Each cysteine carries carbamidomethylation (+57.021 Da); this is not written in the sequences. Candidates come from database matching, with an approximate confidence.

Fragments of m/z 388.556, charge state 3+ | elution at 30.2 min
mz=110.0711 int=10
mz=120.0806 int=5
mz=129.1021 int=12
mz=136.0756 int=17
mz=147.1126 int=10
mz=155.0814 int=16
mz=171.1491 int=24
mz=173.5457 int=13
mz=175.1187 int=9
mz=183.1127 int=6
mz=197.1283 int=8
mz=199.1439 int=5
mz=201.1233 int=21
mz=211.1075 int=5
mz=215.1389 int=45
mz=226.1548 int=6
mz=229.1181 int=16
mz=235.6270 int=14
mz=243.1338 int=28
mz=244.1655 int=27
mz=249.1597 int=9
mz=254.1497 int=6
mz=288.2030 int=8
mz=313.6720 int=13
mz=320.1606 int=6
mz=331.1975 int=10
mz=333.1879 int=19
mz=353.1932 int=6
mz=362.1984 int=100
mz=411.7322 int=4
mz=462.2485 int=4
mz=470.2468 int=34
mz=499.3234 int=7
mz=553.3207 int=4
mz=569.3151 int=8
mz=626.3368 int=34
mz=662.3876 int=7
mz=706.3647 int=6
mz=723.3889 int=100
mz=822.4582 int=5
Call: LEVVPGVHASR (very strong, 99%)
Calculated mass: 1162.6459 Da; Matched intensity: 78%; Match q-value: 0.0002; Source protein: Ras GTPase-activating protein 4 (Rasa4, Q6PFQ7); Location: 124-134
Peak labels:
y1 175.1187
y3 333.1879
y4 470.2468
y4^2+ 235.6270
y5 569.3151
y6 626.3368
y6^2+ 313.6720
y7 723.3889
y7^2+ 362.1984
y8 822.4582
y8^2+ 411.7322
b2 243.1338
y7-17 706.3647
y7-18^2+ 353.1932
a2 215.1389
internal PG 155.0814
internal VV-28 171.1491
internal VP 197.1283
internal VV 199.1439
internal EV-28 201.1233
internal EV-18 211.1075
internal EV 229.1181
internal VPG 254.1497
internal PGVHA 462.2485
imm. H 110.0711

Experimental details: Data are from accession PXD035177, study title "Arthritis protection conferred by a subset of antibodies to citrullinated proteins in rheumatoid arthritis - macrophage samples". The sample comes from Mus musculus. Sample conditions: material: macrophage protein extract; treatment: LPS stimulation overnight; dose: 500 ng/ml LPS; extract: immunoprecipitation with biotinylated monoclonal antibody. Proteolytic enzyme: trypsin. The fragmentation method was HCD, and the measurements were made on Orbitrap Fusion Lumos.